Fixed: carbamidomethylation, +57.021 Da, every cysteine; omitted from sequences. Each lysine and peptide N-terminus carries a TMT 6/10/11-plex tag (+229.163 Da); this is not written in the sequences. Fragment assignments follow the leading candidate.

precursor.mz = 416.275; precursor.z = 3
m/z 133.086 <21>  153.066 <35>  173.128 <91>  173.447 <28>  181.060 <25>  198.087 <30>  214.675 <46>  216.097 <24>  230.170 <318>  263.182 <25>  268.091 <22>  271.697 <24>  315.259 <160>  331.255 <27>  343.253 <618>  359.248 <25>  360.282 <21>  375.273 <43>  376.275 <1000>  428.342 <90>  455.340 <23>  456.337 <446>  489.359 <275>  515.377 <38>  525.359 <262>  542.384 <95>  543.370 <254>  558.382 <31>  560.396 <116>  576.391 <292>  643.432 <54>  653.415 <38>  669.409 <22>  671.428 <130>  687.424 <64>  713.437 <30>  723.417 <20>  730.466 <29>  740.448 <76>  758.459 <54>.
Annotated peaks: 376.28 = y1; 489.36 = y2; 576.39 = y3; 343.25 = b1; 456.34 = b2; 543.37 = b3; 671.43 = b4; 758.46 = b5; 359.25 = y1-NH3; 558.38 = y3-H2O; 687.42 = y4-NH3; 525.36 = b3-H2O; 653.42 = b4-H2O; 740.45 = b5-H2O; 315.26 = a1; 428.34 = a2; 515.38 = a3; 643.43 = a4; 730.47 = a5; 198.09 = internal SQ-H2O; 216.10 = internal SQ; 230.17 = tag ion
Hits:
1) LLSQSLK | 70%
2) LISQSLK | 30%
The I/L forms fit the peaks equally well.
Precursor neutral mass: 1245.803 Da

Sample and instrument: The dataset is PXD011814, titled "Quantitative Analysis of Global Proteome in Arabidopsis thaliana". Origin (species): Arabidopsis thaliana. Recorded for this sample: material: seedling. The protein sample was treated with trypsin for digestion. The measurements used Q Exactive as the mass spectrometer and HCD for fragmentation.